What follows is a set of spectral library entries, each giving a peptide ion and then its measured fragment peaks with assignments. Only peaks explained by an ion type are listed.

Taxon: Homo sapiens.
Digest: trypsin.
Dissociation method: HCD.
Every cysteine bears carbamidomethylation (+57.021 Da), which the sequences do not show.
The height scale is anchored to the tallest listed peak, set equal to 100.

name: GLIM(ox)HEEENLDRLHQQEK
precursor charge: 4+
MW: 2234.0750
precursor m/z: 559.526
* 101.0714	8 "Imm-Q"
* 102.0552	10 "Imm-E"
* 110.0714	16 "Imm-H"
* 129.1025	25 "y1-H2O"
* 130.0864	17 "y1-NH3"
* 143.1180	100 "a2"
* 147.1129	29 "y1"
* 171.1129	19 "b2"
* 527.2780	10 "y8²⁺"
* 602.2887	42 "y14³⁺"
* 640.8407	11 "y10²⁺"
* 651.3021	34 "y15³⁺"
* 688.9970	40 "y16³⁺"
* 705.3608	10 "y11²⁺"
* 769.8841	13 "y12²⁺"
* 834.3993	16 "y13²⁺"
* 894.4225	8 "y14-NH3²⁺"
* 902.9332	28 "y14²⁺"
How sure: high